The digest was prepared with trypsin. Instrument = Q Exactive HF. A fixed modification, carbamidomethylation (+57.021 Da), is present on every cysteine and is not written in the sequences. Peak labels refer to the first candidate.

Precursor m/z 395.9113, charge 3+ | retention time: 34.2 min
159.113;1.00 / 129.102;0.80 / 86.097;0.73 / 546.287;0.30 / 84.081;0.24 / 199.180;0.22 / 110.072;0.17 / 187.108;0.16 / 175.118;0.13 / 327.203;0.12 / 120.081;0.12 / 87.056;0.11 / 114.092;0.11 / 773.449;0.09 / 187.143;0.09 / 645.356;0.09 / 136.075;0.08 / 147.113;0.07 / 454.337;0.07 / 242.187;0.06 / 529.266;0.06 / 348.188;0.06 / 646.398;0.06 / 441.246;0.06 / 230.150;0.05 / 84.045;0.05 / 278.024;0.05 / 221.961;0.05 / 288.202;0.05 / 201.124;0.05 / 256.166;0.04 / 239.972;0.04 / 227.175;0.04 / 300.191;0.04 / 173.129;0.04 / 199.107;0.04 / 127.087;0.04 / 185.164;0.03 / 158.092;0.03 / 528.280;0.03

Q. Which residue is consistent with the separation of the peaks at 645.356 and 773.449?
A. Measured gap 128.093 versus residue mass 128.095: a match to lysine (K).

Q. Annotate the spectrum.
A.
* 84.081 = immonium K-NH3
* 86.097 = immonium L/I
* 87.056 = immonium N
* 159.113 = a2
* 187.108 = b2
* 199.107 = int(PT)
* 199.180 = int(II-CO)
* 227.175 = int(II)
* 230.150 = int(TK)
* 242.187 = int(IK)
* 300.191 = b3
* 327.203 = int(PTK)
* 348.188 = y3
* 441.246 = int(PTKN)
* 454.337 = int(VIIK)
* 528.280 = y5-H2O
* 529.266 = y5-NH3
* 546.287 = y5
* 645.356 = y6
* 773.449 = y7

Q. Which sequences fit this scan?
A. SVIIKVPTKNS
Conf.: very strong, 99%
Other possibilities: n/a

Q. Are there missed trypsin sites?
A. 2 altogether: after K5 and K9.

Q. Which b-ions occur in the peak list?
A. b2 and b3.

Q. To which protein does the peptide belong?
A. aldehyde dehydrogenase (NAD(+)) (DPMN_103504, A0A9D4HA63), residues 510 to 520.